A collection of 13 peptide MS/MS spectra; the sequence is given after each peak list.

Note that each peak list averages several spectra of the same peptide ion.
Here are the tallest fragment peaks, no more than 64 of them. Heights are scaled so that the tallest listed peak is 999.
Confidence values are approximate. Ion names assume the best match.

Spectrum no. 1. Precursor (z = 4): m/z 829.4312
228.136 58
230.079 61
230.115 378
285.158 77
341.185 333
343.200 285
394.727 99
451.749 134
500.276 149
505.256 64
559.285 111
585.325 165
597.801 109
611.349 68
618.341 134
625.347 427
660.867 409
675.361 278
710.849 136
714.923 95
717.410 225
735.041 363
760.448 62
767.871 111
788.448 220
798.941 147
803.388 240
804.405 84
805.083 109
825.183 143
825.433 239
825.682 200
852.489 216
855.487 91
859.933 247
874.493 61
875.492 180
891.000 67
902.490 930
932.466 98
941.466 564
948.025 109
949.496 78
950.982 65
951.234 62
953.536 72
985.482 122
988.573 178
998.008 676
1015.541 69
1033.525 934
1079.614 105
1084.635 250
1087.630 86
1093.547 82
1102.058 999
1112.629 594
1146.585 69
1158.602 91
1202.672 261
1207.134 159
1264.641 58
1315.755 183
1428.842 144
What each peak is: 228.14 -> internal LN, 285.16 -> internal GLN, 394.73 -> b(8)^2, 451.75 -> b(9)^2, 500.28 -> b(10)^2, 505.26 -> b(5), 597.80 -> y(11)^2, 618.34 -> b(6), 625.35 -> b(12)^2, 660.87 -> b(13)^2, 675.36 -> b(7), 710.85 -> y(13)^2, 717.41 -> b(14)^2, 735.04 -> y(20)^3, 760.45 -> a(8), 767.87 -> y(14)^2, 788.45 -> b(8), 798.94 -> b(15)^2, 803.39 -> y(15)^2, 805.08 -> y(22)^3, 825.18 -> precursor-17^4, 825.43 -> precursor-17^4+i, 825.68 -> precursor-17^4+2i, 855.49 -> b(16)^2, 859.93 -> y(16)^2, 874.49 -> a(9), 891.00 -> b(17)^2, 902.49 -> b(9), 932.47 -> y(8)-17, 941.47 -> y(17)^2, 948.03 -> b(18)^2, 949.50 -> y(8), 998.01 -> y(18)^2, 1015.54 -> y(28)^3, 1033.53 -> y(19)^2, 1084.64 -> a(11), 1093.55 -> y(20)-17^2, 1102.06 -> y(20)^2, 1112.63 -> b(11), 1158.60 -> y(21)^2, 1207.13 -> y(22)^2
Assignment: RGGSFIGLNPIHALYLANPESASPYSPSSRR
ID confidence: 99%

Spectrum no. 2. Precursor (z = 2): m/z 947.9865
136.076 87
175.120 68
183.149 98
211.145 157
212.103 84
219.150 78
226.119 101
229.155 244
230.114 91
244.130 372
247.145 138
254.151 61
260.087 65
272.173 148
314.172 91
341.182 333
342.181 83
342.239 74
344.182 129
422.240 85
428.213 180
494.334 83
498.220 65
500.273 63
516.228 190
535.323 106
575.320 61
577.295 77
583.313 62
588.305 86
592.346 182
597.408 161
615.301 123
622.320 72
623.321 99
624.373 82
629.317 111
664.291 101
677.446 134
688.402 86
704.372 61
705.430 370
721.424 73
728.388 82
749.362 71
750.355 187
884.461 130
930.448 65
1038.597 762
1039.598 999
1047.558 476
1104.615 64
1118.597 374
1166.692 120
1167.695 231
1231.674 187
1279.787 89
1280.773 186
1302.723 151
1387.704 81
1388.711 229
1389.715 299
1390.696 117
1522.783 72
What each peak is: 136.08 -> Imm-Y, 175.12 -> y(1), 260.09 -> b(3), 622.32 -> y(5), 664.29 -> b(7), 1047.56 -> y(9), 1118.60 -> y(10), 1231.67 -> y(11), 1302.72 -> y(12), 1522.78 -> y(14)
Assignment: SGDIGYAIAPNTLVYQGR
ID confidence: 90%

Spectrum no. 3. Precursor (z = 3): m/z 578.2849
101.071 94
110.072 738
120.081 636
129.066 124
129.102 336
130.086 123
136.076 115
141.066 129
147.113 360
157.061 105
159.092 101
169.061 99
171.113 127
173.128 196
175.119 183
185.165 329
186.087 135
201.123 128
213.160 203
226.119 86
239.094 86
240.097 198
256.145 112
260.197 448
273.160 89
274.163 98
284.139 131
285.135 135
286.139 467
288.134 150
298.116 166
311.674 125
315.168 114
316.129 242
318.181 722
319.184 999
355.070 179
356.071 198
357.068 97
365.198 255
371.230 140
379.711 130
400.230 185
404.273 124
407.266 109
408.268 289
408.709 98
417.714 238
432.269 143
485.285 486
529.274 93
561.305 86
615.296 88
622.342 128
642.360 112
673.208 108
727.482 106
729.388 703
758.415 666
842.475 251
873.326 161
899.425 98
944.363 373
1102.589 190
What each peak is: 110.07 -> Imm-H, 120.08 -> Imm-F, 173.13 -> a(2), 175.12 -> y(1), 201.12 -> b(2), 311.67 -> y(5)^2, 408.71 -> y(7)-18^2, 417.71 -> y(7)^2, 485.29 -> y(4), 622.34 -> y(5), 899.43 -> b(8)
Assignment: SIFHIEGDPDHPVNR
ID confidence: 90%

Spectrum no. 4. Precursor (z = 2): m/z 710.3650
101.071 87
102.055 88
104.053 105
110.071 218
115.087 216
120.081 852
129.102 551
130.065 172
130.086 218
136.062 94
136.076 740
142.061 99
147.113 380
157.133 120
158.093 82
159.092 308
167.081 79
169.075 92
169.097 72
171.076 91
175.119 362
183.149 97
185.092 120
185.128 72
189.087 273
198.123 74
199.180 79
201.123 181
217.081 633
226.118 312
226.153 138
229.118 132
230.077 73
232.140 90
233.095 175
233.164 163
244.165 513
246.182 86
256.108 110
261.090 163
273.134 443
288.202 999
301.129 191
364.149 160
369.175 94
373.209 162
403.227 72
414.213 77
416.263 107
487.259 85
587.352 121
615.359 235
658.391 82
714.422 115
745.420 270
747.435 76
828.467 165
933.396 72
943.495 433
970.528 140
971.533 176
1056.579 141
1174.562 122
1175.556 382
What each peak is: 101.07 -> Imm-Q, 102.06 -> Imm-E, 120.08 -> Imm-F, 158.09 -> y(1)-17, 175.12 -> y(1), 189.09 -> a(2), 217.08 -> b(2), 232.14 -> y(2), 364.15 -> b(3), 416.26 -> y(4), 615.36 -> y(6), 714.42 -> y(7), 828.47 -> y(8), 943.50 -> y(9), 1056.58 -> y(10)
Assignment: SEFLN(+0.98)NVAQALGR
ID confidence: 98%

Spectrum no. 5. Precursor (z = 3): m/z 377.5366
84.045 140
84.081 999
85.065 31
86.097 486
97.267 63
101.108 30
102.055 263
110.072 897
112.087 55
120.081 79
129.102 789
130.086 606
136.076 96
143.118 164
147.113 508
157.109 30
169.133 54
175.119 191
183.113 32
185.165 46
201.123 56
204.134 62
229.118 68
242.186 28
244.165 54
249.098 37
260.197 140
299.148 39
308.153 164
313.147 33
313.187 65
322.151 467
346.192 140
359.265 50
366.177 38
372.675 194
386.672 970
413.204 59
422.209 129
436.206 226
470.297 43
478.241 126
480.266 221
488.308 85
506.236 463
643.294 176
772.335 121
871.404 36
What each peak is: 84.05 -> Imm-E-18, 84.08 -> Imm-K-17, 86.10 -> Imm-L/I, 101.11 -> Imm-K, 102.06 -> Imm-E, 110.07 -> Imm-H, 112.09 -> Imm-R-17, 129.10 -> y(1)-18, 130.09 -> y(1)-17, 136.08 -> Imm-Y, 147.11 -> y(1), 201.12 -> internal EV-28, 229.12 -> internal EV, 242.19 -> y(2)-18, 260.20 -> y(2), 313.15 -> b(5)-18^2, 313.19 -> y(5)^2, 322.15 -> b(5)^2, 359.27 -> y(3), 366.18 -> internal HEV, 386.67 -> b(6)^2, 436.21 -> b(7)^2, 470.30 -> y(4)-18, 478.24 -> a(4), 488.31 -> y(4), 506.24 -> b(4), 643.29 -> b(5), 772.34 -> b(6), 871.40 -> b(7)
Assignment: RYGEHEVLK
ID confidence: 99%

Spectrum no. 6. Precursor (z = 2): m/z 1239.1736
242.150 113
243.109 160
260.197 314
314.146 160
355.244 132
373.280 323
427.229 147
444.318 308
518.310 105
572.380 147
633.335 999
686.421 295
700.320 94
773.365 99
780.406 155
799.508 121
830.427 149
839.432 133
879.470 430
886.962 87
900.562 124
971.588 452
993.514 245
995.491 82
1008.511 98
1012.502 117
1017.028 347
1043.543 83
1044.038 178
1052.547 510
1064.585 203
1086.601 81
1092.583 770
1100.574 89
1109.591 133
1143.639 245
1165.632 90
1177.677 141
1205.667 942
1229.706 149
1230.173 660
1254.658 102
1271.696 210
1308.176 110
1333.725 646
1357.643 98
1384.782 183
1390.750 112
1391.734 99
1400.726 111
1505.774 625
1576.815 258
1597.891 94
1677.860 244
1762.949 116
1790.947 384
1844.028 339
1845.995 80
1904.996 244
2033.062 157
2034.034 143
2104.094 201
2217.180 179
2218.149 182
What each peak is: 242.15 -> internal IQ, 260.20 -> y(2), 355.24 -> b(3), 373.28 -> y(3), 444.32 -> y(4), 518.31 -> b(4), 572.38 -> y(5), 633.34 -> b(5), 780.41 -> b(6), 830.43 -> b(15)-18^2, 839.43 -> b(15)^2, 879.47 -> b(7), 886.96 -> b(16)-18^2, 993.51 -> b(8), 1008.51 -> b(18)-18^2, 1044.04 -> b(19)-18^2, 1064.59 -> a(9), 1092.58 -> b(9), 1100.57 -> b(20)-18^2, 1177.68 -> a(10), 1205.67 -> b(10), 1230.17 -> precursor-18^2, 1254.66 -> y(12)-18, 1333.73 -> b(11), 1390.75 -> b(12), 1391.73 -> b(12)+i, 1505.77 -> b(13), 1576.82 -> b(14), 1677.86 -> b(15), 1762.95 -> a(16), 1790.95 -> b(16), 2034.03 -> b(18), 2218.15 -> b(20)
Assignment: RVVYDFVNVIQGDATLN(+0.98)QALIK
ID confidence: 98%

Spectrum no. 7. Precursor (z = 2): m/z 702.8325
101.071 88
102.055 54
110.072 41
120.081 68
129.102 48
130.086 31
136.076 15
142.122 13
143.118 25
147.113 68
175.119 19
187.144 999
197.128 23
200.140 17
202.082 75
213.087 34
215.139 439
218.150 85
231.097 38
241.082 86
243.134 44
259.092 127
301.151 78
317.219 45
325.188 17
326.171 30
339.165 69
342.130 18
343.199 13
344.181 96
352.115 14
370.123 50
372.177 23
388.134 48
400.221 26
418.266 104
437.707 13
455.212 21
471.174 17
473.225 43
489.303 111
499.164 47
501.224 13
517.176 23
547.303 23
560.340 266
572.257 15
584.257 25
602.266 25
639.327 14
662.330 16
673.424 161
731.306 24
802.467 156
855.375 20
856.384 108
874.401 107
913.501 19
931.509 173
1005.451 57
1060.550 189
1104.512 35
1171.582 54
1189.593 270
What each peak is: 120.08 -> Imm-F, 175.12 -> y(1), 202.08 -> b(2), 301.15 -> b(3), 400.22 -> b(4), 437.71 -> y(8)^2, 547.30 -> y(5), 662.33 -> y(6), 874.40 -> y(8), 1005.45 -> y(9), 1104.51 -> y(10)
Assignment: SNVVMPDDGAPFR
ID confidence: 90%

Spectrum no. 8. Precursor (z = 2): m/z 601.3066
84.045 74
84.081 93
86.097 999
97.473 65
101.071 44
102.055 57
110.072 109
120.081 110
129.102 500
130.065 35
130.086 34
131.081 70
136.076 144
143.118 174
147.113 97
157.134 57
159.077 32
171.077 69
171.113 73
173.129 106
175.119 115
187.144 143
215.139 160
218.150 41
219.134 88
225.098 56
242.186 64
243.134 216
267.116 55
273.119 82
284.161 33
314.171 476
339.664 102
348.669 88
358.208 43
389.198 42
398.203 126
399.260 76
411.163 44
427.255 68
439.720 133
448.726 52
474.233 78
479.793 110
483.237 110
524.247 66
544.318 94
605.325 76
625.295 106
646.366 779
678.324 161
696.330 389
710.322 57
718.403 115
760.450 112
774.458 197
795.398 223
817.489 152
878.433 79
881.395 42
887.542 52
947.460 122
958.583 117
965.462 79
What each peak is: 86.10 -> Imm-L/I, 110.07 -> Imm-H, 219.13 -> y(2), 225.10 -> b(2), 339.66 -> b(7)-18^2, 348.67 -> b(7)^2, 389.20 -> y(4)-18, 398.20 -> b(8)^2, 411.16 -> b(4), 439.72 -> b(9)-18^2, 448.73 -> b(9)^2, 483.24 -> b(10)-18^2, 524.25 -> b(5), 625.30 -> b(6), 678.32 -> b(7)-18, 696.33 -> b(7), 795.40 -> b(8), 878.43 -> b(9)-18, 965.46 -> b(10)-18
Assignment: SHDALTAVTSLS
ID confidence: 99%

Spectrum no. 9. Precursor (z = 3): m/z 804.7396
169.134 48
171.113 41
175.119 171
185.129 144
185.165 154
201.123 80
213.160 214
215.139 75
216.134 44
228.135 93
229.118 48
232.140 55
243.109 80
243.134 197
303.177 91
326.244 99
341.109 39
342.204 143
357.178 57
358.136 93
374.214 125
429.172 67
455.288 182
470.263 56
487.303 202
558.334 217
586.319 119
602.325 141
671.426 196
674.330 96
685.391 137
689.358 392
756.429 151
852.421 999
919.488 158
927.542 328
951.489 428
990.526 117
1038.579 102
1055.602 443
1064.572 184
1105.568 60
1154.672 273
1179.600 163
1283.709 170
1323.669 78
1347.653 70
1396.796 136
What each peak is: 171.11 -> internal VA, 175.12 -> y(1), 185.13 -> internal LA, 185.17 -> internal LV-28, 201.12 -> internal DL-28, 213.16 -> internal LV, 216.13 -> b(2), 229.12 -> internal DL, 232.14 -> y(2), 303.18 -> y(3), 357.18 -> internal QDL, 374.21 -> y(4), 487.30 -> y(5), 586.32 -> b(6), 602.33 -> y(6), 685.39 -> b(7), 689.36 -> y(7), 756.43 -> b(8), 852.42 -> y(8), 919.49 -> b(9), 951.49 -> y(9), 990.53 -> b(10), 1064.57 -> y(10), 1179.60 -> y(11)
Assignment: SKGVDVVAYAN(+0.98)QDLVYSDLAAGR
ID confidence: 99%

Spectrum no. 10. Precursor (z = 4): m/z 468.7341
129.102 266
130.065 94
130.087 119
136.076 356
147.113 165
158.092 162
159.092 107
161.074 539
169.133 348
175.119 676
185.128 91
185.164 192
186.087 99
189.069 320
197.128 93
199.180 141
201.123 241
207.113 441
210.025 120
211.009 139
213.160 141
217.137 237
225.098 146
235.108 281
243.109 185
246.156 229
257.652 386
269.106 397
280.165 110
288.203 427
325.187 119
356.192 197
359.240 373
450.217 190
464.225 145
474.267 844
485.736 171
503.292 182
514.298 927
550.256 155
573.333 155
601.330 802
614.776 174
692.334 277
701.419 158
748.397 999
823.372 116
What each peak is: 158.09 -> y(1)-17, 159.09 -> Imm-W, 175.12 -> y(1), 225.10 -> b(2), 246.16 -> y(2), 359.24 -> y(3), 450.22 -> b(7)^2, 474.27 -> y(4), 485.74 -> b(8)^2, 550.26 -> b(9)^2, 573.33 -> y(5), 614.78 -> b(10)^2
Assignment: SHRFGWQAEEAVDIAR
ID confidence: 99%

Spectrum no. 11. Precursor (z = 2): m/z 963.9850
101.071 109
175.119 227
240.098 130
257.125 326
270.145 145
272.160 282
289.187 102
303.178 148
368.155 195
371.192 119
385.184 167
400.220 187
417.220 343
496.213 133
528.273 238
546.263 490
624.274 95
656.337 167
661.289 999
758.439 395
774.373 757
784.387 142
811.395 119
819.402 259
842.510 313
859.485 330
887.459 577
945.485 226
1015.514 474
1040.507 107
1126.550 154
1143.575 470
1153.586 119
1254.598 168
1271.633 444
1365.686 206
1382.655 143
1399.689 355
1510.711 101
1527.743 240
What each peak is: 101.07 -> Imm-Q, 175.12 -> y(1), 257.13 -> internal QQ, 272.16 -> b(3), 303.18 -> y(2), 385.18 -> internal QQQ, 400.22 -> b(4), 417.22 -> y(3), 528.27 -> b(5), 546.26 -> y(4), 656.34 -> b(6), 661.29 -> y(5), 774.37 -> y(6), 784.39 -> b(7), 819.40 -> y(13)-18^2, 887.46 -> y(7), 1015.51 -> y(8), 1040.51 -> b(9), 1126.55 -> y(9)-17, 1143.58 -> y(9), 1153.59 -> b(10), 1254.60 -> y(10)-17, 1271.63 -> y(10), 1382.66 -> y(11)-17, 1399.69 -> y(11), 1527.74 -> y(12)
Assignment: SAIQQQQQQLLDENQR
ID confidence: 99%

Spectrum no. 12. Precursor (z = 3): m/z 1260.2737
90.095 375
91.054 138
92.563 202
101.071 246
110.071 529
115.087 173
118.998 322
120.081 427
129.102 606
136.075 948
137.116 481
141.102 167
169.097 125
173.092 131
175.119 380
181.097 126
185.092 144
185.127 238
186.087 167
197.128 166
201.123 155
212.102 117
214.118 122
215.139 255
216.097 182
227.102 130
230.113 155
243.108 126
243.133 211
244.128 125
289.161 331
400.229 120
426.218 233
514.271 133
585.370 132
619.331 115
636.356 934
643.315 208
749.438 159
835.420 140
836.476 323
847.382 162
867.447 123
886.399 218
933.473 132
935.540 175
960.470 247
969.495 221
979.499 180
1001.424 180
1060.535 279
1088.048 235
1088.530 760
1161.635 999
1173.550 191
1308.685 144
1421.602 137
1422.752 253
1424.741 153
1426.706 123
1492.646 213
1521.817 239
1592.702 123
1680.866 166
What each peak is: 101.07 -> Imm-Q, 120.08 -> Imm-F, 136.08 -> Imm-Y, 175.12 -> y(1), 243.11 -> internal GGQ, 400.23 -> y(3), 514.27 -> y(4), 643.32 -> y(5), 835.42 -> b(14)^2, 847.38 -> b(7), 886.40 -> y(7), 960.47 -> b(8), 1001.42 -> y(8), 1060.54 -> a(9), 1088.53 -> b(9), 1421.60 -> y(12), 1426.71 -> b(12), 1492.65 -> y(13)
Assignment: RFGPC(+57.02)TQLQPQLKDYGGQLVACFAVDQDENPQR
ID confidence: 90%

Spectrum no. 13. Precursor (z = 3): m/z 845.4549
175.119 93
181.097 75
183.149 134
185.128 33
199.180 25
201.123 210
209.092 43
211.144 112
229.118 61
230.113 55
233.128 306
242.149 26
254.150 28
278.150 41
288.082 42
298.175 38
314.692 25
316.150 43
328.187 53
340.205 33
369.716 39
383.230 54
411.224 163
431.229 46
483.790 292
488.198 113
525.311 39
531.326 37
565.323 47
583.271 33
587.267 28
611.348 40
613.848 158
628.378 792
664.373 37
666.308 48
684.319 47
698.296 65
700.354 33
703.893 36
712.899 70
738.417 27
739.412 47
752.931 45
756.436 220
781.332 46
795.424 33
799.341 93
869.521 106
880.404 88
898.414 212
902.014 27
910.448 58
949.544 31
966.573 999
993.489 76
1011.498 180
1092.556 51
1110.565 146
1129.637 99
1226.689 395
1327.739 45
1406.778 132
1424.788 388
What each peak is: 175.12 -> y(1), 183.15 -> internal PL-28, 201.12 -> b(2), 211.14 -> internal PL, 229.12 -> internal LD, 242.15 -> internal LQ, 288.08 -> internal DGD, 298.18 -> internal VPT, 314.69 -> y(6)^2, 316.15 -> b(3), 328.19 -> internal DVL, 369.72 -> y(7)-18^2, 411.22 -> internal PVDV, 483.79 -> y(9)^2, 488.20 -> b(5), 531.33 -> y(5), 565.32 -> y(10)^2, 611.35 -> y(6)-17, 613.85 -> y(11)^2, 628.38 -> y(6), 664.37 -> y(12)^2, 666.31 -> b(7)-18, 684.32 -> b(7), 703.89 -> y(13)-18^2, 712.90 -> y(13)^2, 739.41 -> y(7)-17, 756.44 -> y(7), 781.33 -> b(8)-18, 799.34 -> b(8), 869.52 -> y(8), 880.40 -> b(9)-18, 898.41 -> b(9), 949.54 -> y(9)-17, 966.57 -> y(9), 993.49 -> b(10)-18, 1011.50 -> b(10), 1092.56 -> b(11)-18, 1110.57 -> b(11), 1129.64 -> y(10), 1226.69 -> y(11), 1327.74 -> y(12), 1406.78 -> y(13)-18, 1424.79 -> y(13)
Assignment: SLDGDPVDVLVPTPYPLQPGSVIR
ID confidence: 99%

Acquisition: The sample derives from Escherichia coli. Fragment ions were generated by HCD.